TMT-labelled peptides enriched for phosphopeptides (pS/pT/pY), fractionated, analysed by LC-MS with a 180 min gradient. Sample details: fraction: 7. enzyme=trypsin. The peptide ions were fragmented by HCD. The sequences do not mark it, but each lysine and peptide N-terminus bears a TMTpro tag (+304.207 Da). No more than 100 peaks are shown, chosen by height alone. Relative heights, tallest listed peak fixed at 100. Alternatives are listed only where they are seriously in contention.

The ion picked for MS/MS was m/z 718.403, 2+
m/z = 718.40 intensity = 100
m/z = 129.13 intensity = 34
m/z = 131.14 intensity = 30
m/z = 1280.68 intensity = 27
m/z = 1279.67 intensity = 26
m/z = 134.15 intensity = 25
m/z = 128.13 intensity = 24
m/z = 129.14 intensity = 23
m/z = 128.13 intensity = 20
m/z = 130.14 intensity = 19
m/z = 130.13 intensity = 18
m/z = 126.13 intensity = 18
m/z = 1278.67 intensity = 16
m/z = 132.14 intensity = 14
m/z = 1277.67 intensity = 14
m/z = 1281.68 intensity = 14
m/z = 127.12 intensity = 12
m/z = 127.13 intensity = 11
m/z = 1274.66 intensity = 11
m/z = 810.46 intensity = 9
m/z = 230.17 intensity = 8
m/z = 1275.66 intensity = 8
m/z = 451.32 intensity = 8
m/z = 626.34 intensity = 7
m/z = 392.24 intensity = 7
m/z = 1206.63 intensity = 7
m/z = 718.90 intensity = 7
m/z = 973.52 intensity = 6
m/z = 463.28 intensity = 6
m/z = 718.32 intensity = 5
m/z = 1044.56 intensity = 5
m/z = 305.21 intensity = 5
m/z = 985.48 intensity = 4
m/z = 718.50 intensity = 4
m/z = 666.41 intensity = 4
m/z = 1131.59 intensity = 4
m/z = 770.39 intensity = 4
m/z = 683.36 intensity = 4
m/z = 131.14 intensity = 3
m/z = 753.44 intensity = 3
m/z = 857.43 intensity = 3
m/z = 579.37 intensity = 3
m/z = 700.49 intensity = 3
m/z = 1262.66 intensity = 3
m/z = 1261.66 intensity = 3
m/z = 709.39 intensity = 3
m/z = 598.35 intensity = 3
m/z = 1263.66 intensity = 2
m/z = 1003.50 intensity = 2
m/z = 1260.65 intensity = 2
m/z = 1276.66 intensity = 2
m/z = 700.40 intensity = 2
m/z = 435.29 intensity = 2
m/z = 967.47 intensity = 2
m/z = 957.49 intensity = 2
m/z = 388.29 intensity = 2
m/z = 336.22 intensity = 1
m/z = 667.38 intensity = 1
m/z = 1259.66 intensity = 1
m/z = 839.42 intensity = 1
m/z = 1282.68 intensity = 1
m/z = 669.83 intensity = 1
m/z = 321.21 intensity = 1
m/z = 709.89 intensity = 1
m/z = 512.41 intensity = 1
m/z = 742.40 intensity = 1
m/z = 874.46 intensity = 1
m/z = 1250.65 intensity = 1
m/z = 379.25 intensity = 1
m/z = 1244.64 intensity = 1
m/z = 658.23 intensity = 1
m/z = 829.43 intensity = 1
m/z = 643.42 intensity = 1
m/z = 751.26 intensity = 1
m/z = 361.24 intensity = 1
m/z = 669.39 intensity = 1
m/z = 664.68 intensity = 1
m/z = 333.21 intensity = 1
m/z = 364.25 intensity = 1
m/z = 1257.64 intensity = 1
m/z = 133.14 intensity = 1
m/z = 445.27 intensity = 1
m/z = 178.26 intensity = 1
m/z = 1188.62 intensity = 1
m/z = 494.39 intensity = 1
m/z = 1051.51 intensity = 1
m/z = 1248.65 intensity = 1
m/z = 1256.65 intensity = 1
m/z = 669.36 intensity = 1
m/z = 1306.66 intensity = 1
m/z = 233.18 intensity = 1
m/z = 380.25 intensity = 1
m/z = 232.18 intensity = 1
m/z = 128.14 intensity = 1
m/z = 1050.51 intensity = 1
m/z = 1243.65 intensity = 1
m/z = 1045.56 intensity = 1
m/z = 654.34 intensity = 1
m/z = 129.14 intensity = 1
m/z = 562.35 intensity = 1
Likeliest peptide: SAYGSSQK
ID confidence: 99%
Modified residues: only the fixed ones; Monoisotopic mass: 1434.7964 Da; Intensity explained: 70%; Bond coverage: 7 of 7; Cleavage: one end was not made by the enzyme
What each peak is: 126.13: reporter ion, 127.12: reporter ion, 127.13: reporter ion, 128.13: reporter ion, 128.13: reporter ion, 128.14: reporter ion, 129.13: reporter ion, 129.14: reporter ion, 129.14: reporter ion, 130.13: reporter ion, 130.14: reporter ion, 131.14: reporter ion, 131.14: reporter ion, 132.14: reporter ion, 133.14: reporter ion, 134.15: reporter ion, 305.21: whole tag, 364.25: a1, 392.24: b1, 435.29: a2, 445.27: b2-H2O, 451.32: y1, 463.28: b2, 562.35: y2-NH3, 579.37: y2, 598.35: a3, 626.34: b3, 666.41: y3, 683.36: b4, 709.39: parent-H2O 2+, 718.40: parent 2+, 718.90: parent 2+ M+1, 742.40: a5, 753.44: y4, 770.39: b5, 810.46: y5, 829.43: a6, 839.42: b6-H2O, 857.43: b6, 957.49: a7, 967.47: b7-H2O, 973.52: y6, 985.48: b7, 1044.56: y7, 1045.56: y7 M+1